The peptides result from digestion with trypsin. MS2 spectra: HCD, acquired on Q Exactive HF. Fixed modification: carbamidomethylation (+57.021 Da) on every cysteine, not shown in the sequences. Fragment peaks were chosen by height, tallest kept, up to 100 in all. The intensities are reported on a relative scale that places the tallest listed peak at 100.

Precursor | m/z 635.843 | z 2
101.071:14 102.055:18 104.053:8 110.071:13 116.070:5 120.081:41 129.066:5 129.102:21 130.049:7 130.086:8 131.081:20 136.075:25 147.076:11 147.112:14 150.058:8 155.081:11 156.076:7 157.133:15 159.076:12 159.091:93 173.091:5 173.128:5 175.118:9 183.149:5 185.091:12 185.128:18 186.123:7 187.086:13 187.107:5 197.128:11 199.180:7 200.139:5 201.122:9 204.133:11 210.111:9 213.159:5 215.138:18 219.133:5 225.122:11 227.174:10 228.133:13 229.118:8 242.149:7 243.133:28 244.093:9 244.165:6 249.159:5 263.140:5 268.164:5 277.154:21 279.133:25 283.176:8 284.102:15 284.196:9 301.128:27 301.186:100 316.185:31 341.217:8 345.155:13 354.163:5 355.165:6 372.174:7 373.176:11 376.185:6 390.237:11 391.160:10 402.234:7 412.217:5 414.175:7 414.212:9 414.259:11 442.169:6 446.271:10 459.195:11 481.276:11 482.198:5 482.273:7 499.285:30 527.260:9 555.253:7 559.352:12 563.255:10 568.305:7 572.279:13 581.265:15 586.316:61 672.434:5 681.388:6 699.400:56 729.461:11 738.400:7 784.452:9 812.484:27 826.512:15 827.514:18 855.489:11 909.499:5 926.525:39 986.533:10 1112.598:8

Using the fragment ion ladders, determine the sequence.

The precursor ion (m/z 635.843, charge 2+) has a neutral mass of 1269.671 Da.

y ions: C-terminus first, starting mass water plus a proton (19.018):
y1 147.112: +128.094 = K
y2 204.133: +57.021 = G
y3 301.186: +97.053 = P
y4 402.234: +101.048 = T
y5 499.285: +97.051 = P
y6 586.316: +87.031 = S
y7 699.400: +113.084 = L/I
y8 812.484: +113.084 = L/I
y9 926.525: +114.041 = N
y10 1112.598: +186.073 = W
Last y -> MH+ (whole peptide): 158.08 = a gap that may be A + S, or G + T (this step gives no order)

We read the b series from the N-terminus, starting from a proton (1.007):
b2 159.076: +158.069 = a gap that may be A + S, or G + T (this step gives no order)
b3 345.155: +186.079 = W
b4 459.195: +114.040 = N
b5 572.279: +113.084 = L/I

Partial sequence: <158.069>WNLLSPTPGK. L stands for leucine or isoleucine, which have the same mass.

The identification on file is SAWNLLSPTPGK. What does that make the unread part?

The gap of 158.069 is SA, calculated 158.069.
Total: 1269.672 Da calculated, 1269.671 Da from the precursor.

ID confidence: high, 99%
Peak assignments: y3 (301.186); imm. W (159.091); y6 (586.316); y7 (699.400); y9 (926.525); y5 (499.285); y8 (812.484); internal-WN (301.128); y1-H2O (129.102); a2 (131.081); y1 (147.112); internal-NL (228.133); b5 (572.279); b3 (345.155); b2 (159.076); internal-SP (185.091); y5-H2O (481.276); b4 (459.195); internal-PG (155.081); y2 (204.133); internal-LL (227.174); internal-WNL (414.212); internal-LS (201.122); y10 (1112.598); internal-NLL (341.217); y3-H2O (283.176); y1-NH3 (130.086); b5-NH3 (555.253); y6-H2O (568.305); y4 (402.234); internal-LL-CO (199.180); y2-H2O (186.123); b4-NH3 (442.169); y7-H2O (681.388); y2-NH3 (187.107); internal-NL-CO (200.139); y9-NH3 (909.499); internal-LS-CO (173.128)